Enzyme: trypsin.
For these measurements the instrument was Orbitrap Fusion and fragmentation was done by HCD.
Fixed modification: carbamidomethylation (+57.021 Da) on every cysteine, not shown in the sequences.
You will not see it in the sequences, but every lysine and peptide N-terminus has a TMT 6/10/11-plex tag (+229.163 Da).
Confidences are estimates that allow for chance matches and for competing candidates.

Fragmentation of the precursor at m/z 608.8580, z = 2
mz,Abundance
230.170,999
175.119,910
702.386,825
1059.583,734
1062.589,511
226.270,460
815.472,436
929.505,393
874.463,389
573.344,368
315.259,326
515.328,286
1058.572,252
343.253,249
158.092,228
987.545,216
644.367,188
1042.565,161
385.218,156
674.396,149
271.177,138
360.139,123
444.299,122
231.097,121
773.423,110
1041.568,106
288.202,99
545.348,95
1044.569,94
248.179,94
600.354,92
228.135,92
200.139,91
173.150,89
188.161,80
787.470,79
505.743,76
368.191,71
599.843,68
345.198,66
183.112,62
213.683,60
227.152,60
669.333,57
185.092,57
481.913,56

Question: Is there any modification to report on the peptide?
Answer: No modifications to list.

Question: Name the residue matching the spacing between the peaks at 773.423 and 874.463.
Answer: Observed difference: 101.040. Matching residue: threonine (T). Residue mass: 101.048.

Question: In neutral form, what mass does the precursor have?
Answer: Take the m/z, subtract 1.00728, multiply what remains by 2, and you get 1215.701 Da.

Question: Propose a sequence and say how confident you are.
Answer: ITEELNLR - very high

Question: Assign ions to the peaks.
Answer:
230.170: tag ion
175.119: y1
702.386: b4
815.472: b5
929.505: b6
874.463: y7
573.344: b3
315.259: a1
515.328: y4
343.253: b1
158.092: y1-17
644.367: y5
385.218: y3-17
674.396: a4
271.177: y2-17
360.139: int(TEE)
444.299: b2
231.097: int(TE)
773.423: y6
288.202: y2
545.348: a3
600.354: precursor-17^2
228.135: int(LN)
200.139: int(LN-28)
787.470: a5
599.843: precursor-18^2